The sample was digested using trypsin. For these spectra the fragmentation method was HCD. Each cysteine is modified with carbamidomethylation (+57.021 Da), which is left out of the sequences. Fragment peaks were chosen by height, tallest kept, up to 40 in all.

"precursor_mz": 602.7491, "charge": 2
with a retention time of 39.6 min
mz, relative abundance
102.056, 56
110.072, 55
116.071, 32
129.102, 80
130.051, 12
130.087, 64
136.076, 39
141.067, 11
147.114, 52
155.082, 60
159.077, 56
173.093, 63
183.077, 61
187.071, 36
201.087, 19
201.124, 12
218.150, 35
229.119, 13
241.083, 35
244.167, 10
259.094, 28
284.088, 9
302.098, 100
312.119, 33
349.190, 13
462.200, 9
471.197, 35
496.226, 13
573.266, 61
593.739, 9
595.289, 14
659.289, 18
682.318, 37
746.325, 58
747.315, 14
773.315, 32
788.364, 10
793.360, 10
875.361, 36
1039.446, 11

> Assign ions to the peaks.
a1 (102.056), y1-18 (129.102), y1-17 (130.087), imm(Y) (136.076), y1 (147.114), a2 (173.093), b2-18 (183.077), b2 (201.087), y2-17 (201.124), y2 (218.150), int. EE-18 (241.083), int. EE (259.094), b3-18 (312.119), y3 (349.190), y4 (496.226), precursor-18^2 (593.739), y5-64 (595.289), y5 (659.289), y6 (746.325), y7 (875.361)

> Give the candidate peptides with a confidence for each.
EAEESYM[+15.9949]MAK
Confidence: highly likely
Also possible: n/a

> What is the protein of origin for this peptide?
Protein O-mannosyl-transferase TMTC3 (TMTC3, Q6ZXV5), residues 498 to 507.

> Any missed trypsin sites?
No site was missed.

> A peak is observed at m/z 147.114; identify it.
m/z 147.114 is labelled y1, which refers to the last residue (K), charge 1+.